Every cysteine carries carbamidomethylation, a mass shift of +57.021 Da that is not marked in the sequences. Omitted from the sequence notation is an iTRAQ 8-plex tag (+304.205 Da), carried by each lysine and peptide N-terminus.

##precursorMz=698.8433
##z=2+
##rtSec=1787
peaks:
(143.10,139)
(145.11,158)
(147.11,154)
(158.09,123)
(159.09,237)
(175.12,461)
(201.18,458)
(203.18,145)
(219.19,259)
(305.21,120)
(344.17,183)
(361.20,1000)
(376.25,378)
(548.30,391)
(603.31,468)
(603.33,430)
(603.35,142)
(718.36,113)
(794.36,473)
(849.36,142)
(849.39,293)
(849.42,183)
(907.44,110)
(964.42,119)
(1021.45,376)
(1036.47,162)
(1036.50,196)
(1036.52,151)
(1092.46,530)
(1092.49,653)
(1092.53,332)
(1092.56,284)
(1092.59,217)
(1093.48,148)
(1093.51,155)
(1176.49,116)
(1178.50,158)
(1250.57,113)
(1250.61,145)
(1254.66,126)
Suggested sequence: AGDMDLEWR
Certainty: 99%
PTMs: only the fixed ones; Theoretical neutral mass: 1395.6760 Da; Error: -2.8 ppm; Matched intensity: 47%; Neutral mass: 1395.672 Da; Order taken from the database: none
Fragment matches: 361.20 = y2, 794.36 = b5, 175.12 = y1, 603.33 = y4, 548.30 = b3, 376.25 = b1, 1021.45 = y8, 849.39 = y6, 159.09 = immonium W, 1036.50 = b7, 344.17 = y2-NH3, 158.09 = y1-NH3, 305.21 = tag ion, 964.42 = y7, 718.36 = y5, 907.44 = b6

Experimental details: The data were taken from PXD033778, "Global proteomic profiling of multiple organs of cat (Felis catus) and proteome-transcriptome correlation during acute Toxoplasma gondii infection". Organism of origin: Felis catus. The sample: time: 7 days post-infection. Cleaved with trypsin. Data acquired on TripleTOF 5600.